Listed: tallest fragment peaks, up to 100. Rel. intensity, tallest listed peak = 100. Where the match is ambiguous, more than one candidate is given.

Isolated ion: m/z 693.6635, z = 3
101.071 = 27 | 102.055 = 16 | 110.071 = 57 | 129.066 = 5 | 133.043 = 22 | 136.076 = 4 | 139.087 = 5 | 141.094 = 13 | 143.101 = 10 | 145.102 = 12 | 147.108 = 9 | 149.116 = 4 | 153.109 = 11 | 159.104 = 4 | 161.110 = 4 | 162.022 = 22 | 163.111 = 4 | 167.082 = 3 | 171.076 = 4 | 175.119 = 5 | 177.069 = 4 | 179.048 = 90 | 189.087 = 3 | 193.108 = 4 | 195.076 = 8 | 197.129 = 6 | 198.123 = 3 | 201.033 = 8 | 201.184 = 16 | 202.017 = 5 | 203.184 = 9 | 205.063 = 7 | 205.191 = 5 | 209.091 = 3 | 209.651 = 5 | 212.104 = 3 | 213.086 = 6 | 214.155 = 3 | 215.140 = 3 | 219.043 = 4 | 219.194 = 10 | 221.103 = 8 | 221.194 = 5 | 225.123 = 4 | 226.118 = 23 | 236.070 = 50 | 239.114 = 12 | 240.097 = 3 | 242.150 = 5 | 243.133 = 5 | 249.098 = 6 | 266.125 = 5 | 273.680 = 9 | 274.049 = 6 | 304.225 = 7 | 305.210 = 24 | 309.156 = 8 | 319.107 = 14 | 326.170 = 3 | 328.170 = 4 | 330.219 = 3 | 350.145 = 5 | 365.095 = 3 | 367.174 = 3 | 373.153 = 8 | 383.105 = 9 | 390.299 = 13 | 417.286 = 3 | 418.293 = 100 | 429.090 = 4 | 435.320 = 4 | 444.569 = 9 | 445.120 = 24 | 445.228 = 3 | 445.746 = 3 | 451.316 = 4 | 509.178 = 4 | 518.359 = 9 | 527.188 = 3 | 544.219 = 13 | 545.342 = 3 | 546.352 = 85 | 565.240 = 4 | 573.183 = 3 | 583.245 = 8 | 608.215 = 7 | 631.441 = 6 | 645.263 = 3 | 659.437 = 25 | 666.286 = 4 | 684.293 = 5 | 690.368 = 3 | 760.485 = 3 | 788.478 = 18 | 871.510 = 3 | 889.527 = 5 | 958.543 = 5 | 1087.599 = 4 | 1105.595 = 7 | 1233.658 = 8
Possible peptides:
1. [iTRAQ8plex]-IQLETSEQHTPQM[Oxidation]GC[Carbamidomethyl] (99%)
Modifications: an iTRAQ 8-plex tag on the N-terminus, oxidation on M13 and carbamidomethylation on C15
Molecular formula: C78[13C]7H139N24[15N]O31S2
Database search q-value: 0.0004
From protein: Rap1 GTPase-activating protein (Rap1gap, A0A8I5ZN32)
Residues whose order the peaks leave open: S6-E7, H9-T10, P11-Q12
Peaks accounted for: Imm-Q at 101.071, Imm-E at 102.055, Imm-H at 110.071, Imm-C(cam) at 133.043, int TS-H2O at 171.076, int M[Oxidation]G-CO at 177.069, y1 at 179.048, int TS at 189.087, int PQ-CO at 198.123, int M[Oxidation]G at 205.063, int QL-CO at 214.155, int LE-CO at 215.140, int HT-H2O at 221.103, int LE-H2O at 225.123, int PQ at 226.118, y2 at 236.070, int HT at 239.114, int QL at 242.150, int LE at 243.133, int QH at 266.125, cleaved tag at 305.210, y3-CH4SO at 319.107, y3-H2O at 365.095, int QHT at 367.174, int PQM[Oxidation] at 373.153, y3 at 383.105, a1 at 390.299, b1 at 418.293, a2 at 518.359, y5-CH4SO at 544.219, b2 at 546.352, y5 at 608.215, a3 at 631.441, y6-CH4SO at 645.263, b3 at 659.437, a4 at 760.485, b4 at 788.478, b5-H2O at 871.510, b5 at 889.527, b6-H2O at 958.543, b7-H2O at 1087.599, b7 at 1105.595, b8 at 1233.658

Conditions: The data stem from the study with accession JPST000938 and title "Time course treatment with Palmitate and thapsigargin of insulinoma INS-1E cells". The analysed material came from Rattus rattus. Recorded for this sample: material: INS-1E insulinoma cells; strain: INS-1E. Digestion protease: trypsin. Run on LTQ Orbitrap Velos, fragmented with HCD.